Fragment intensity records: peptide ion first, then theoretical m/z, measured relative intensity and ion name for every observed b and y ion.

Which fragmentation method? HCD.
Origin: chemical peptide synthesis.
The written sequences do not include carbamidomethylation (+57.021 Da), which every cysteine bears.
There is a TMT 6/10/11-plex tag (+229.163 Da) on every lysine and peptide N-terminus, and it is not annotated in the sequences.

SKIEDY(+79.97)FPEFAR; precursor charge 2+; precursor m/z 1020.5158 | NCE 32
175.119	72	y1
246.156	33	y2
317.202	10	b1
393.224	94	y3
522.267	4	y4
619.320	45	y5
637.825	8	b6(2+)
674.460	44	b2
711.360	18	b7(2+)
759.886	5	b8(2+)
766.388	16	y6
787.544	29	b3
824.407	15	b9(2+)
862.418	12	y11(2+)
897.941	14	b10(2+)
916.587	25	b4
933.460	17	b11(2+)
1009.418	93	y7
1031.614	100	b5
1124.445	17	y8
1253.487	5	y9
1274.643	8	b6
1366.572	12	y10
1421.712	20	b7
1647.807	8	b9
1865.913	11	b11

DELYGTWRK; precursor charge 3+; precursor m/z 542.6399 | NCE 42
266.692	3	y2(2+)
345.197	42	b1
359.732	8	y3(2+)
376.276	72	y1
410.256	2	y4(2+)
438.766	5	y5(2+)
474.240	100	b2
520.298	9	y6(2+)
576.840	15	y7(2+)
587.324	88	b3
625.822	9	b8(2+)
641.361	29	y8(2+)
750.387	28	b4
807.409	31	b5
876.525	7	y5
908.456	14	b6
1039.589	6	y6
1152.673	3	y7

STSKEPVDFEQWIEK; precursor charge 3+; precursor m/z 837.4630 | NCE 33
317.202	5	b1
376.276	26	y1
418.250	3	b2
431.774	4	b4(2+)
496.295	31	b5(2+)
505.318	38	y2
544.821	7	b6(2+)
594.355	17	b7(2+)
618.402	34	y3
651.869	100	b8(2+)
725.403	12	b9(2+)
789.924	38	b10(2+)
804.482	27	y4
853.954	49	b11(2+)
862.540	3	b4
932.540	12	y5
946.993	12	b12(2+)
991.582	8	b5
1003.554	7	y12(2+)
1061.583	7	y6
1068.057	4	b14(2+)
1097.593	3	y14(2+)
1187.704	2	b7
1208.651	18	y7
1302.731	5	b8
1323.678	7	y8
1519.799	6	y10

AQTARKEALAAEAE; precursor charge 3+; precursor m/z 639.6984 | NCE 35
148.060	100	y1
219.098	96	y2
301.207	15	b1
348.140	4	y3
379.230	7	b5(2+)
429.266	7	b2
601.351	4	b4
622.380	19	b7(2+)
657.898	15	b8(2+)
694.391	4	y11(2+)
714.440	22	b9(2+)
749.959	48	b10(2+)
785.477	41	b11(2+)
808.944	11	y13(2+)
849.999	81	b12(2+)
885.517	15	b13(2+)

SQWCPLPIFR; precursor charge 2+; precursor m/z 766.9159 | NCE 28
175.119	84	y1
317.202	50	b1
322.187	18	y2
445.261	71	b2
532.324	58	y4
631.340	50	b3
742.461	94	y6
791.371	100	b4
902.492	57	y7
1001.508	96	b6
1088.571	32	y8
1211.644	18	b8
1216.630	16	y9

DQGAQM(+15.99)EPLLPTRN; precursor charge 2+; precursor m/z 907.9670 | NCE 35
133.061	2	y1
289.162	8	y2
345.197	100	b1
390.210	3	y3
473.256	28	b2
487.262	56	y4
530.277	23	b3
600.346	14	y5
601.314	38	b4
713.430	2	y6
729.373	36	b5
810.483	64	y7
841.940	3	b13(2+)
939.526	8	y8
1005.451	9	b7
1102.504	2	b8
1215.588	3	b9
1328.672	5	b10
1342.678	1	y12
1470.737	2	y13

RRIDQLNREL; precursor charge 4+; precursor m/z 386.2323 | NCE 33
132.102	2	y1
181.462	2	b2(3+)
257.499	100	b4(3+)
271.690	2	b2(2+)
300.186	7	b5(3+)
328.232	1	b3(2+)
375.895	3	b7(3+)
385.745	27	b4(2+)
417.246	4	y3
427.928	1	b8(3+)
449.775	4	b5(2+)
531.289	15	y4
563.338	2	b7(2+)
644.373	3	y5
772.431	13	y6

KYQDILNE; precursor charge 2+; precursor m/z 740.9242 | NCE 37
148.060	1	y1
262.103	4	y2
497.292	100	b4(2+)
553.834	19	b5(2+)
587.428	3	b1
610.376	9	b6(2+)
667.398	5	b7(2+)
993.577	6	b4
1106.661	2	b5

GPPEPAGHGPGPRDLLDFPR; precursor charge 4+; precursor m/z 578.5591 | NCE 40
175.119	33	y1
272.172	11	y2
287.192	100	b1
384.244	52	b2
419.240	93	y3
481.297	2	b3
486.759	2	b8(2+)
492.928	8	y13(3+)
511.936	3	y14(3+)
515.269	1	b9(2+)
534.267	6	y4
535.615	3	y15(3+)
564.812	2	y9(2+)
567.966	3	y16(3+)
593.322	3	y10(2+)
610.340	97	b4
641.849	18	y11(2+)
647.351	6	y5
670.359	38	y12(2+)
707.393	4	b5
738.889	9	y13(2+)
760.435	16	y6
767.400	26	y14(2+)
778.430	10	b6
802.918	22	y15(2+)
835.451	20	b7
851.445	34	y16(2+)
875.462	6	y7
915.966	2	y17(2+)
946.994	3	b17(2+)
964.492	2	y18(2+)
1126.584	1	b10
1183.606	1	b11
1185.637	2	y10
1280.658	2	b12

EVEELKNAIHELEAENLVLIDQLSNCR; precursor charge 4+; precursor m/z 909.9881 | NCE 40
175.119	9	y1
335.150	6	y2
359.213	6	b1
449.193	7	y3
458.281	7	b2
536.225	22	y4
541.315	42	b10(3+)
584.330	80	b11(3+)
587.324	6	b3
593.858	12	b6(2+)
622.024	29	b12(3+)
649.309	14	y5
650.879	21	b7(2+)
665.038	62	b13(3+)
686.398	66	b8(2+)
688.717	34	b14(3+)
716.366	9	b4
731.732	30	b15(3+)
742.940	100	b9(2+)
769.746	44	b16(3+)
777.367	46	y6
807.441	12	b17(3+)
811.469	29	b10(2+)
829.450	3	b5
875.991	33	b11(2+)
892.394	45	y7
932.533	13	b12(2+)
997.054	19	b13(2+)
1005.478	41	y8
1032.573	10	b14(2+)
1077.036	1	y18(2+)
1097.094	10	b15(2+)
1118.562	54	y9
1154.115	15	b16(2+)
1186.708	2	b6
1210.657	4	b17(2+)
1217.631	23	y10
1300.751	3	b7
1330.715	4	y11
1371.788	3	b8
1444.758	3	y12
1484.872	5	b9
1573.800	1	y13
1644.837	1	y14

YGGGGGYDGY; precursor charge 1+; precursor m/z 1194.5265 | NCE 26
393.234	14	b1
450.255	7	b2
507.276	7	b3
564.298	6	b4
621.319	6	b5
678.341	8	b6
802.300	5	y9
841.404	12	b7
956.431	100	b8
1013.453	9	b9

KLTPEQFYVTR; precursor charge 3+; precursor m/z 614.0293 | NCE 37
175.119	48	y1
276.167	9	y2
294.218	39	b1(2+)
350.760	49	b2(2+)
375.235	7	y3
401.284	90	b3(2+)
514.331	44	b5(2+)
520.264	6	y8(2+)
538.298	17	y4
578.361	93	b6(2+)
587.428	15	b1
651.895	56	b7(2+)
685.367	21	y5
700.512	8	b2
733.426	19	b8(2+)
782.961	5	b9(2+)
801.560	12	b3
813.425	34	y6
833.484	10	b10(2+)
942.468	16	y7
1027.655	5	b5
1039.521	100	y8
1140.568	18	y9
1155.714	6	b6
1253.652	19	y10
1302.782	2	b7

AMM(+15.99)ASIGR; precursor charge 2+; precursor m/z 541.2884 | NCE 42
175.119	100	y1
232.140	16	y2
301.207	50	b1
345.224	13	y3
432.248	50	b2
503.294	32	y5
579.283	11	b3
650.320	11	b4
737.352	14	b5

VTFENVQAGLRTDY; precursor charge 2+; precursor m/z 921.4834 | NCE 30
182.081	3	y1
297.108	3	y2
329.239	100	b1
398.156	3	y3
430.286	36	b2
554.257	6	y4
577.355	14	b3
667.341	2	y5
706.397	22	b4
722.909	20	b11(2+)
724.362	9	y6
773.433	5	b12(2+)
795.400	10	y7
820.440	22	b5
830.946	96	b13(2+)
919.509	16	b6
923.458	8	y8
1022.527	5	y9
1047.567	10	b7
1118.604	5	b8
1136.569	9	y10
1175.626	3	b9
1265.612	3	y11
1288.710	1	b10
1412.680	2	y12
1513.728	3	y13